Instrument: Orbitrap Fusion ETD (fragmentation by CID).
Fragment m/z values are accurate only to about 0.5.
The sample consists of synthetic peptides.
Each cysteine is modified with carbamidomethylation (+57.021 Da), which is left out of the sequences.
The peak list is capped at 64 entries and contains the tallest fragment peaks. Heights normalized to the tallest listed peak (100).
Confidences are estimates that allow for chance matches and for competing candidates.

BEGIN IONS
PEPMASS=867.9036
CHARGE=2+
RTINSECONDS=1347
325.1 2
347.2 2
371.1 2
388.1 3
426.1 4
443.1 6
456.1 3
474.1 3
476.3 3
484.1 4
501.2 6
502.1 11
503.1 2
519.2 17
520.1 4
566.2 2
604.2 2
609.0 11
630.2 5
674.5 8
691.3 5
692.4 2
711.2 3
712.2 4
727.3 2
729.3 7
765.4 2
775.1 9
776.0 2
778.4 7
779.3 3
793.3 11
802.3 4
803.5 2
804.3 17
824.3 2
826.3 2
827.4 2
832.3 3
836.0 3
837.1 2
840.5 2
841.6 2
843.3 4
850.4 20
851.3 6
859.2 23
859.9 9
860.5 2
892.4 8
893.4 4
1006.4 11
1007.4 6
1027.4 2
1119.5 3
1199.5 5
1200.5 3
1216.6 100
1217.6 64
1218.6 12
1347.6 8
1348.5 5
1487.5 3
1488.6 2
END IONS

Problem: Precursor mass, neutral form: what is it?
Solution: It is 1733.793 Da, since (m/z − 1.00728) × 2 gives that value.

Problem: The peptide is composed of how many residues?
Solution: 16 residues.

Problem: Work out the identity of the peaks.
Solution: 347.2: y3; 371.1: b4-17; 388.1: b4; 476.3: y4; 501.2: b5-18; 502.1: b5-17; 503.1: b5-17 isotope; 519.2: b5; 520.1: b5 isotope; 604.2: y5; 609.0: y11(2+); 674.5: y12(2+); 691.3: y6; 692.4: y6 isotope; 712.2: b7-17; 729.3: b7; 775.1: y14(2+); 778.4: y7; 779.3: y7 isotope; 826.3: b8-17; 832.3: y15(2+); 843.3: b8; 859.9: prec-17(2+); 892.4: y8; 893.4: y8 isotope; 1006.4: y9; 1007.4: y9 isotope; 1027.4: b10-17; 1119.5: y10; 1199.5: y11-17; 1200.5: y11-17 isotope; 1216.6: y11; 1217.6: y11 isotope; 1347.6: y12; 1348.5: y12 isotope; 1487.5: b14; 1488.6: b14 isotope

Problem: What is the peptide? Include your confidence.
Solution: ADSNMPLNNSSQEVTK
Assignment confidence: confident, 99%

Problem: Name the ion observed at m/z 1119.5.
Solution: m/z: 1119.5 | Ion: y10 | Description: the last 10 residues (LNNSSQEVTK), charge 1+

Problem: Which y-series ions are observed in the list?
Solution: y3, y4, y5, y6, y7, y8, y9, y10, y11, y12, y14 and y15.

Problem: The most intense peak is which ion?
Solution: The annotation at m/z 1216.6 is y11, which stands for the last 11 residues (PLNNSSQEVTK), charge 1+.

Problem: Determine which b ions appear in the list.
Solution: b4, b5, b7, b8 and b14.